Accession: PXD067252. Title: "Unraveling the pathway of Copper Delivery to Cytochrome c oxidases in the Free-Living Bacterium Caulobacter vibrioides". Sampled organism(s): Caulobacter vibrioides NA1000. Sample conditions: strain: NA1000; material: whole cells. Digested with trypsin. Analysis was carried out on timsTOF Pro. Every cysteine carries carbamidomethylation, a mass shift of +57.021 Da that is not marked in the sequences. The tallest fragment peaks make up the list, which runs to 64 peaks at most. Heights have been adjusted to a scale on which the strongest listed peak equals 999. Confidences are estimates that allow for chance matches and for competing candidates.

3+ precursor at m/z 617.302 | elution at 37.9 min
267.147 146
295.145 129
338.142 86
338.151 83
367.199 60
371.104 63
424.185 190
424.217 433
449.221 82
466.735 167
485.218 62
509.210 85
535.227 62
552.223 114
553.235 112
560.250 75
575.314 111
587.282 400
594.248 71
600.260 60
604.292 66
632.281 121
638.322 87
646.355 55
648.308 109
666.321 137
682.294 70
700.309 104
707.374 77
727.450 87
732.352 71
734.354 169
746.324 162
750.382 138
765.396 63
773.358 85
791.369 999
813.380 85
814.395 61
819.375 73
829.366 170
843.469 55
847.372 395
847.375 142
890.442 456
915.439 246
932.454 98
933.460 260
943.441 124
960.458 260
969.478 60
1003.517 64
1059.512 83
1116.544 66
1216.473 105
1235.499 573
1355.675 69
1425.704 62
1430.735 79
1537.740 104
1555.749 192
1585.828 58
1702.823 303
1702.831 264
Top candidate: FFEAHNTLVGFYGYGK [secure]
PTMs: none
Formula: C90H120N20O23
Calculated monoisotopic mass: 1848.8835 Da
Share of listed intensity explained: 54%
Bonds covered: 13 of 15
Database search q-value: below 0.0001
Protein: TonB-dependent receptor (CCNA_03227, A0A0H3CB54)
Protein positions: 473-488
Protein's organism: Caulobacter vibrioides
Neutral mass: 1848.884 Da
Fragment matches: 267.15 [a2] | 295.15 [b2] | 367.20 [y3] | 424.19 [b3] | 424.22 [y4] | 587.28 [y5] | 632.28 [b5] | 734.35 [y6] | 746.32 [b6] | 791.37 [y7] | 819.38 [a7] | 829.37 [b7-H2O] | 847.37 [b7] | 890.44 [y8] | 932.45 [a8] | 943.44 [b8-NH3] | 960.46 [b8] | 1003.52 [y9] | 1059.51 [b9] | 1116.54 [b10] | 1355.68 [y12] | 1537.74 [y14-H2O] | 1555.75 [y14] | 1702.82 [y15]